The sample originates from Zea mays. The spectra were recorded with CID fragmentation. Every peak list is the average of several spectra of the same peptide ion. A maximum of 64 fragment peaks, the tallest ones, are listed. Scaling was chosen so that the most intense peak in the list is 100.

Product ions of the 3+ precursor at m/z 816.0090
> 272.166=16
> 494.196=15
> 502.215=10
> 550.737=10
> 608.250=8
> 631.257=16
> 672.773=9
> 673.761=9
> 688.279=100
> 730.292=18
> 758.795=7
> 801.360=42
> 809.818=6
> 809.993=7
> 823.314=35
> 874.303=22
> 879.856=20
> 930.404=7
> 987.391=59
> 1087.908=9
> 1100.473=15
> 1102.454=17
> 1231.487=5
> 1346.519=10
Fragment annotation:
272.166	y2 +PR
502.215	y4 +DD
631.257	y5 +E
688.279	y6 +G
801.360	y7 +I
930.404	y8 +E
1102.454	y10 +DG
1231.487	y11 +E
1346.519	y12 +D
673.761	y12++
874.303	b8
987.391	b9 +I
494.196	b9++
1100.473	b10 +I
550.737	b10++
608.250	b11++ +D
672.773	b12++ +E
730.292	b13++ +D
758.795	b14++ +G
823.314	b15++ +E
879.856	b16++ +I
1087.908	b20++
809.993	precursor-H2O+++
Possible peptides: {"GRDDDEEGIIDEDGEIGEDDPR": "near certain, 99%"}
PTMs: none
Molecular formula: C96H148N28O47
Theoretical neutral mass: 2445.0052 Da
Explained intensity: 99%
Backbone bonds with an ion: 12 of 21